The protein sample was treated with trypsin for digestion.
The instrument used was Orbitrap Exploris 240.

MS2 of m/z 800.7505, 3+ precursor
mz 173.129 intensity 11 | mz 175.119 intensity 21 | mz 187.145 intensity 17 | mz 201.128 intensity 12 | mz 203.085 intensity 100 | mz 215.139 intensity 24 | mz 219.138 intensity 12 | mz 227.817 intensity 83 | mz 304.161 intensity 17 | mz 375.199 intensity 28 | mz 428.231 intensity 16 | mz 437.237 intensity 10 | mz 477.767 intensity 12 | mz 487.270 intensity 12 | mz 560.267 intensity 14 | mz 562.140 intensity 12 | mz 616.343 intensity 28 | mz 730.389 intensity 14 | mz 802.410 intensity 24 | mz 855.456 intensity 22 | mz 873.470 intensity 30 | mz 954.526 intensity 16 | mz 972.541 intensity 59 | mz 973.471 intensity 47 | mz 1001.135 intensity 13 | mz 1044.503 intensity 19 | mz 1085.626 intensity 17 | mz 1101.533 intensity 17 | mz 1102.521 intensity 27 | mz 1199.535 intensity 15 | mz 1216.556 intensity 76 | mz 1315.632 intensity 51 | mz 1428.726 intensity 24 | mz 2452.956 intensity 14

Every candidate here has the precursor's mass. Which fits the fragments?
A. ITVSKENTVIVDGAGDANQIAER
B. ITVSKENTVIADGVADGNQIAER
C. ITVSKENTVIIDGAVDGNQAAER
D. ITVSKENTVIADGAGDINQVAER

The answer is A. Number of matched b and y ions: 16 for A, 13 for B, 10 for C and 10 for D.

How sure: very strong, 99%
Identified fragments:
ion	m/z
y1	175.119
a2	187.145
b2	215.139
y2	304.161
y3	375.199
b8-H2O++	428.231
b8++	437.237
b9-H2O++	477.767
y5	616.343
y6	730.389
b8-H2O	855.456
b8	873.470
b9-H2O	954.526
b9	972.541
y9	973.471
y10	1044.503
b10	1085.626
y11	1101.533
y12-NH3	1199.535
y12	1216.556
y13	1315.632
y14	1428.726